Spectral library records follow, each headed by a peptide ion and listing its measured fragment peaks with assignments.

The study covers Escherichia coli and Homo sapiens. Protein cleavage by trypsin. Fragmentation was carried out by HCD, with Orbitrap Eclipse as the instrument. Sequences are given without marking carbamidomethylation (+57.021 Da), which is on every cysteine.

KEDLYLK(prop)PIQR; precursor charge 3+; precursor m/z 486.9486
<120.081, 4.2> <129.102, 8.2> <136.076, 8.0>[Imm-Y] <140.107, 37.4> <147.113, 2.2> <149.334, 2.4>
<149.343, 4.9> <149.353, 3.4> <157.134, 3.3> <173.128, 2.7> <175.119, 10.8>[y1] <183.149, 4.3>
<185.165, 3.4> <187.144, 2.8> <201.123, 3.2> <257.161, 11.5>[y4++] <258.145, 3.0>[b2] <286.151, 5.2>[y2-NH3]
<288.203, 2.4> <303.178, 6.3>[y2] <339.203, 2.3>[internal-PIQ] <349.222, 2.7>[y5++] <355.162, 2.4>[b3-H2O] <365.704, 2.4>
<373.172, 3.6>[b3] <392.182, 3.3>[internal-DLY] <416.262, 6.5>[y3] <458.261, 2.2> <478.772, 3.0> <496.288, 5.5>[y4-NH3]
<513.315, 100.0>[y4] <621.324, 4.9>[a5] <649.319, 11.4>[b5] <697.436, 7.9>[y5] <729.338, 4.6> <734.408, 6.1>[a6]
<759.445, 2.7> <760.438, 5.5> <762.403, 13.2>[b6] <779.429, 28.0>
Confidence in the match: high, 90%